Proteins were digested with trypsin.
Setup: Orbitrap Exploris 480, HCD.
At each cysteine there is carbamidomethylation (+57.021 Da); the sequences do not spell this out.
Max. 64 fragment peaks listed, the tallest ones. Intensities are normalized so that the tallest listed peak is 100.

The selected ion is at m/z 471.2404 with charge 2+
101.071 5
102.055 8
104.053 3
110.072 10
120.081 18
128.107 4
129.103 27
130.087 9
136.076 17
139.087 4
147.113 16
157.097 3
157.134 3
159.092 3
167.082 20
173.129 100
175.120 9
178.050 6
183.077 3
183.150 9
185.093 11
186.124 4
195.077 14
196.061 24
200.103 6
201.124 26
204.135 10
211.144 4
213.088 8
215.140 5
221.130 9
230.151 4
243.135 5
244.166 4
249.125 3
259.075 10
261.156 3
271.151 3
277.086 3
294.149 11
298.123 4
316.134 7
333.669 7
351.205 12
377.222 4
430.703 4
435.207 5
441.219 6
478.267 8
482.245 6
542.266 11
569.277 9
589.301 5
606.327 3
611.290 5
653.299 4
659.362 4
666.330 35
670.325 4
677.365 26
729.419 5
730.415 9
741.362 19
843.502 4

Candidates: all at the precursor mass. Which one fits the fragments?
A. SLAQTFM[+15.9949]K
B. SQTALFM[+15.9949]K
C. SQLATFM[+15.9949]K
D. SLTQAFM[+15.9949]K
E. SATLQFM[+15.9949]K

Candidate A. Matched b and y ions: 7 for A, 3 for B, 4 for C, 5 for D and 4 for E.

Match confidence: 99%
Labelled peaks:
- 101.071: imm(Q)
- 104.053: imm(M)
- 120.081: imm(F)
- 129.103: y1-18
- 130.087: y1-17
- 147.113: y1
- 173.129: a2
- 201.124: b2
- 230.151: y2-64
- 244.166: a3
- 294.149: y2
- 377.222: y3-64
- 441.219: y3
- 478.267: y4-64
- 542.266: y4
- 606.327: y5-64
- 653.299: y5-17
- 670.325: y5
- 677.365: y6-64
- 741.362: y6
Looks chimeric with: EM[+15.9949]PSMFGK (2+, m/z 471.71): y2 204.135, b2 277.086, y3 351.205, y4 482.245, y5 569.277, y6 666.330